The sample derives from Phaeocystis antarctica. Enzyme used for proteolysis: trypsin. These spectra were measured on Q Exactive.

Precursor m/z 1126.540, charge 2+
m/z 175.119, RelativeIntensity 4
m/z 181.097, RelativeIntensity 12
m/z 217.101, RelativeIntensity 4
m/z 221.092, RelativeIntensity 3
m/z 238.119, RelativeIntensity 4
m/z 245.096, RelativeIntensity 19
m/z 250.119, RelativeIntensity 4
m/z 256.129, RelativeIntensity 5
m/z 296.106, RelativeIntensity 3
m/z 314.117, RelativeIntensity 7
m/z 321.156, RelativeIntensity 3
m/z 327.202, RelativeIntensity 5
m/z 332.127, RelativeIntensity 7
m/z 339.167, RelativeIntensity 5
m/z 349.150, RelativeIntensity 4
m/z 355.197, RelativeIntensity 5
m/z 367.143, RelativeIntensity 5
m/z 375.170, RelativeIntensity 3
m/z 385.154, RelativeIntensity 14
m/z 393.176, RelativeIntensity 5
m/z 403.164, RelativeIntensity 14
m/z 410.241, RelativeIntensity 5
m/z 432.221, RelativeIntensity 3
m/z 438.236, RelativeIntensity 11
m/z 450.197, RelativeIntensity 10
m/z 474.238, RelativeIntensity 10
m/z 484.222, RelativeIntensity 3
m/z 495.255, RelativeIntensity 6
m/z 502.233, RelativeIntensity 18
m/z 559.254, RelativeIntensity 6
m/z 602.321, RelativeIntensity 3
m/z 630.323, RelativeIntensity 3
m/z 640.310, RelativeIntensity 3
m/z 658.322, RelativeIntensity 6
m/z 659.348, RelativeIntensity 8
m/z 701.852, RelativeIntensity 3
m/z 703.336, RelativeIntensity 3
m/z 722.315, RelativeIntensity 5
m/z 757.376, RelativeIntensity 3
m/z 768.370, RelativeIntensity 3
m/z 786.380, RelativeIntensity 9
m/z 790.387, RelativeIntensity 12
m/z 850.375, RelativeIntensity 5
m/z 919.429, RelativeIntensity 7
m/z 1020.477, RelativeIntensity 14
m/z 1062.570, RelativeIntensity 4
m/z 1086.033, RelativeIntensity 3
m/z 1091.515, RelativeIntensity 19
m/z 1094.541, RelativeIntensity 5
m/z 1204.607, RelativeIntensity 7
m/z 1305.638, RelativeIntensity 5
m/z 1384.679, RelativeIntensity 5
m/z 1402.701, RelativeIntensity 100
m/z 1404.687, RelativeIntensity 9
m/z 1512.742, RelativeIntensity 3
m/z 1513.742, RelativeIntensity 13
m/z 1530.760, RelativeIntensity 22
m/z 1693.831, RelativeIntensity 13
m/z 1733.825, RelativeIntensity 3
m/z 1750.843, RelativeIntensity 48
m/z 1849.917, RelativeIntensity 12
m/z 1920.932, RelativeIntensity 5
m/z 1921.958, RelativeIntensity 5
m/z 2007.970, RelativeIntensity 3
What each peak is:
mz,ion
175.119,y1
432.221,y3
602.321,y5
659.348,y6
790.387,y7
919.429,y8
1020.477,y9
1091.515,y10
1204.607,y11
1305.638,y12
1402.701,y13
701.852,y13(2+)
1530.760,y14
1693.831,y15
1750.843,y16
1849.917,y17
1920.932,y18
2007.970,y19
245.096,b2
332.127,b3
403.164,b4
502.233,b5
559.254,b6
722.315,b7
850.375,b8
1384.679,y13-18
1512.742,y14-18
1513.742,y14-17
757.376,y14-17(2+)
1733.825,y16-17
181.097,b2-64
314.117,b3-18
339.167,b4-64
385.154,b4-18
438.236,b5-64
484.222,b5-18
495.255,b6-64
658.322,b7-64
786.380,b8-64
217.101,a2
375.170,a4
474.238,a5
1094.541,p-64(2+)
221.092,int(GY)
238.119,int(PSA-18)
256.129,int(PSA)
349.150,int(GYQ)
355.197,int(PSAV)
Proposed sequence: M[+15.9949]PSAVGYQPTLATEMGGLQER
How sure: 99%
Theoretical neutral mass: 2251.0613 Da | Intensity explained: 87% | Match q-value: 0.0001 | Measured neutral mass: 2251.065 Da